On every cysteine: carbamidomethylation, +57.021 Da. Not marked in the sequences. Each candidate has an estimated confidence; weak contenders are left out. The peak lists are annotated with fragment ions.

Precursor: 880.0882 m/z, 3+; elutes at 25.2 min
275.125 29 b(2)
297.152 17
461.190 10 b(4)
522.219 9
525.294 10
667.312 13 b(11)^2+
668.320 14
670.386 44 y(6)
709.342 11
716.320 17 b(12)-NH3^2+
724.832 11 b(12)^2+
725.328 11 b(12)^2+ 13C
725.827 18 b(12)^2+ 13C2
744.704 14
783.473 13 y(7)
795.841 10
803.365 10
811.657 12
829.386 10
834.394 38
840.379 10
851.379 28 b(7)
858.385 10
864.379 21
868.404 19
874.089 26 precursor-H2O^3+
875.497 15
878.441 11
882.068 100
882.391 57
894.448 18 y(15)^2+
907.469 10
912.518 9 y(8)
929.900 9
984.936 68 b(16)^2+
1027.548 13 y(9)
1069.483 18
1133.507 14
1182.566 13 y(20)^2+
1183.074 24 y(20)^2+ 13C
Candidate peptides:
1. HHADYLNPKEQDYDELPAQINK (confidence 90%)
Modified residues: none
Monoisotopic mass: 2637.2459 Da
Precursor error: -1.2 ppm
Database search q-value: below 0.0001
Observed mass: 2637.243 Da

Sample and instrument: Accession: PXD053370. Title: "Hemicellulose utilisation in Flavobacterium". Sample from Flavobacterium sp. F52. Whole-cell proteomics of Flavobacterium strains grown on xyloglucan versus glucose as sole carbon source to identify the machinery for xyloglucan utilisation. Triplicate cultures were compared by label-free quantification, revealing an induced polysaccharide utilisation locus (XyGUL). Sample conditions: strain: DSM2064 (UW101); material: whole cells; medium: minimal A medium with xyloglucan. The peptides result from digestion with trypsin. Data acquired on Orbitrap Fusion.